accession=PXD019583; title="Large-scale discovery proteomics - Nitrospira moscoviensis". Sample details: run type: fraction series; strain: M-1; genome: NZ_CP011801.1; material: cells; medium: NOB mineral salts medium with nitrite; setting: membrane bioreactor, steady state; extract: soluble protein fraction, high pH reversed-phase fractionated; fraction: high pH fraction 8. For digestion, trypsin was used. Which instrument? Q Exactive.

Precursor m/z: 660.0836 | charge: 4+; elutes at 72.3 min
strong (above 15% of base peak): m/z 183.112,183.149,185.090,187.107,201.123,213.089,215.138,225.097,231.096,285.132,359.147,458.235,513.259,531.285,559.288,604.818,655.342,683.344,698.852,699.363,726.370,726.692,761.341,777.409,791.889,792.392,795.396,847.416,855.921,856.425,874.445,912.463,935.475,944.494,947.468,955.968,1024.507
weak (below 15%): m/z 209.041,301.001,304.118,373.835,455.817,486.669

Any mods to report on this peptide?
Yes - carbamidomethylation on C19.

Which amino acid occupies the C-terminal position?
Arginine, written R.

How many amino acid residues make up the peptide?
23 residues.

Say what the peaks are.
y6 at 777.41 | y9 2+ at 531.29 | y10 2+ at 604.82 | y11 2+ at 655.34 | y12 2+ at 698.85 | y14 2+ at 791.89 | y15 2+ at 855.92 | y16 2+ at 912.46 | y17 2+ at 955.97 | y18 2+ at 1024.51 | y18 3+ at 683.34 | b2 at 201.12 | y15-NH3 2+ at 847.42 | y17-NH3 2+ at 947.47 | b2-H2O at 183.11 | internal HS at 225.10 | internal TE at 231.10 | internal FH at 285.13 | internal RPC[Carbamidomethyl]V at 513.26 | y14 2+ iso1 at 792.39 | y15 2+ iso1 at 856.43

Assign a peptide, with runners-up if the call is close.
  VTEIFHSLQGESTFAGRPC[Carbamidomethyl]VFVR	secure